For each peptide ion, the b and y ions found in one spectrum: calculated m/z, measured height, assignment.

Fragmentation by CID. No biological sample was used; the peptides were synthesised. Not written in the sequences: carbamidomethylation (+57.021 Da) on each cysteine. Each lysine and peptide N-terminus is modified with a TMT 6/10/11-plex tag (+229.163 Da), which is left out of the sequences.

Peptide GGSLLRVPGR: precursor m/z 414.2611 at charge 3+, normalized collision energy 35
544.329 100 <b4>
533.832 94 <b9^2>
329.193 58 <y3>
407.261 54 <b6^2>
428.262 33 <y4>
456.795 32 <b7^2>
405.769 24 <y7^2>
431.245 24 <b3>
175.119 23 <y1>
505.321 11 <b8^2>
657.413 11 <b5>
214.634 6 <y4^2>
232.140 6 <y2>
344.213 6 <b2>
477.796 6 <y9^2>
292.685 4 <y5^2>
349.227 4 <y6^2>
165.100 3 <y3^2>
287.192 2 <b1>
449.285 2 <y8^2>
584.363 2 <y5>

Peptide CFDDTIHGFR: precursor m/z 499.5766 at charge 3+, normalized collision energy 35
516.268 100 <y4>
258.638 65 <y4^2>
379.209 58 <y3>
661.805 42 <b9^2>
767.323 40 <b4>
652.296 39 <b3>
423.217 31 <y7^2>
868.371 30 <b5>
175.119 29 <y1>
365.703 28 <y6^2>
981.455 26 <b6>
480.730 19 <y8^2>
559.761 15 <b7^2>
629.352 12 <y5>
315.180 11 <y5^2>
537.269 11 <b2>
588.271 11 <b8^2>
322.187 9 <y2>
390.201 9 <b1>
190.108 5 <y3^2>
554.265 5 <y9^2>
730.399 4 <y6>
845.426 2 <y7>
960.453 1 <y8>

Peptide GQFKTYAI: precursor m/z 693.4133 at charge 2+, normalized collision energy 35
592.347 100 <b6^2>
627.866 80 <b7^2>
510.816 32 <b5^2>
460.292 16 <b4^2>
971.576 8 <y6>
562.319 7 <b3>
415.250 6 <b2>
824.508 6 <y5>
1099.635 5 <y7>
287.192 3 <b1>
919.577 2 <b4>
1020.624 2 <b5>

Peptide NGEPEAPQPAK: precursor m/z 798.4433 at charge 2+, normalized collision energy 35
530.277 100 <b3>
1066.609 95 <y8>
769.477 64 <y5>
544.366 56 <y3>
827.410 46 <b6>
756.373 45 <b5>
840.514 31 <y6>
1052.521 31 <b8>
376.276 18 <y1>
1220.611 11 <b10>
344.213 10 <b1>
401.235 9 <b2>
1252.673 7 <y10>
447.313 3 <y2>
627.330 3 <b4>
672.424 3 <y4>
533.808 2 <y8^2>
924.462 2 <b7>
969.557 2 <y7>
1195.652 2 <y9>
485.282 1 <y7^2>